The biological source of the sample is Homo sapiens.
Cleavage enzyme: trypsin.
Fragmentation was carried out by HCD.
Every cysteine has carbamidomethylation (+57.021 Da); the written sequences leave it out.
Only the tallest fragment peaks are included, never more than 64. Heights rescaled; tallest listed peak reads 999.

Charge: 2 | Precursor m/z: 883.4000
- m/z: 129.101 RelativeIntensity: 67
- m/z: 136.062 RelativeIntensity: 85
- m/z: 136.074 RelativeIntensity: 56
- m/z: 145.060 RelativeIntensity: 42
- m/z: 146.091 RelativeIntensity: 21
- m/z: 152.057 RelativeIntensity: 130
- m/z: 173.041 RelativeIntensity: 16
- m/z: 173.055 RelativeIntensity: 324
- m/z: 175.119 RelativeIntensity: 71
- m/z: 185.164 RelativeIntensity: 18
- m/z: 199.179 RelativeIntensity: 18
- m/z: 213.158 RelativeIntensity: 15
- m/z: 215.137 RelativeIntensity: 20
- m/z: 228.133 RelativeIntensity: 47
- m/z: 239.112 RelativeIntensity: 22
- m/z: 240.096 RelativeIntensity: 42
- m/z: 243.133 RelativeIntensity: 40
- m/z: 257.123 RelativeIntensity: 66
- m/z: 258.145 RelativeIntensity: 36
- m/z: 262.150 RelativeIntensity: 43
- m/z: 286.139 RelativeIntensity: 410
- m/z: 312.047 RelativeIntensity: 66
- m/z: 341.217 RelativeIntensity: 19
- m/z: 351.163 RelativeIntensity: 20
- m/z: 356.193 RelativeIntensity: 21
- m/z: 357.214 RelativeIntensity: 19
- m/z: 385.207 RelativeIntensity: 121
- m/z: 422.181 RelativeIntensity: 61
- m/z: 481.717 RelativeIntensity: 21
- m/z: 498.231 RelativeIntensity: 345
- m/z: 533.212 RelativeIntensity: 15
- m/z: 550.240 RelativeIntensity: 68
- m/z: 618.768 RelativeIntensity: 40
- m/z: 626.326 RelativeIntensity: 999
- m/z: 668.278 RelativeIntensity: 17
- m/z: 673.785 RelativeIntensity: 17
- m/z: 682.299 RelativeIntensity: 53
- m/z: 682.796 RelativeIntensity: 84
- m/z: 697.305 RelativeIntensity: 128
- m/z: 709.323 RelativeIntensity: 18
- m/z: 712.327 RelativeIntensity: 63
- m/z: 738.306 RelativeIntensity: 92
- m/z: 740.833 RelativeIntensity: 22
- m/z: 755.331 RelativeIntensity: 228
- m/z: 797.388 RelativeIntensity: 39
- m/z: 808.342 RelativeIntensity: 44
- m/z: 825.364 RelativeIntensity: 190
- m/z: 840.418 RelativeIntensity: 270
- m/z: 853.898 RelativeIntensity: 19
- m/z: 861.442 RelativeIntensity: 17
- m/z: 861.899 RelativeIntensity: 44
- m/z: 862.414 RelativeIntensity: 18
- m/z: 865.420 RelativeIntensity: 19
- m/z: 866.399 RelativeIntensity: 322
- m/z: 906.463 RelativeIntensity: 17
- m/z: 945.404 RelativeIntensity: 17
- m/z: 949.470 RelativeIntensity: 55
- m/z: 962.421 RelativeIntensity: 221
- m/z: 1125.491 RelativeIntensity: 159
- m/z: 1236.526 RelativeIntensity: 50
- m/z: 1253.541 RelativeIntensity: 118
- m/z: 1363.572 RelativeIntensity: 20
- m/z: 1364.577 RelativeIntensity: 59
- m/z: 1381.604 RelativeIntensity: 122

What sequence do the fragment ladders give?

A neutral mass of 1764.785 Da follows from the precursor at m/z 883.4000 with charge 2+.

Starting from water plus a proton (19.018), the y series reads from the C-terminus:
y1 175.119: +156.101 = R
y2 262.150: +87.031 = S
y3 422.181: +160.031 = C(+57.02)
y4 550.240: +128.059 = Q
y5 697.305: +147.065 = F
y6 825.364: +128.059 = Q
y7 962.421: +137.057 = H
y8 1125.491: +163.070 = Y
y9 1253.541: +128.050 = Q
y10 1381.604: +128.063 = Q
MH+ exceeds the last y ion by 384.19, corresponding to a gap (residues unknown)

Reading the b ions from the N-terminus, with a proton (1.007) as the start:
b(n) 173.055: +172.048 = a mass that would fit D + G
b(n) 286.139: +113.084 = L/I
b(n) 385.207: +99.068 = V

Together the steps give [172.048 Da]LVQQYHQFQCSR, with each open stretch written as its mass. L is written for L/I.

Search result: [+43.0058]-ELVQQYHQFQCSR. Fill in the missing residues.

- [+43.0058]-E: calculated 172.048, observed 172.048
Total: 1764.800 Da calculated, 1764.785 Da from the precursor.

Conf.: high, 90%
Marked peaks: 175.119 [y1 +R]; 262.150 [y2 +S]; 422.181 [y3 +C]; 550.240 [y4 +Q]; 697.305 [y5 +F]; 825.364 [y6 +Q]; 962.421 [y7 +H]; 481.717 [y7^2+]; 1125.491 [y8 +Y]; 1253.541 [y9 +Q]; 1381.604 [y10 +Q]; 740.833 [y11^2+ +V]; 797.388 [y12^2+ +L]; 173.055 [b1 +[+43.0058]-E]; 286.139 [b2 +L]; 385.207 [b3 +V]; 533.212 [y4-NH3]; 808.342 [y6-NH3]; 945.404 [y7-NH3]; 1236.526 [y9-NH3]; 618.768 [y9-NH3^2+]; 1364.577 [y10-NH3]; 682.299 [y10-H2O^2+]; 682.796 [y10-NH3^2+]; 145.060 [a1]; 258.145 [a2]; 357.214 [a3]; 185.164 [int LV-CO]; 213.158 [int LV]; 228.133 [int VQ]; 257.123 [int QQ]; 341.217 [int LVQ]; 356.193 [int VQQ]; 136.074 [imm. Y]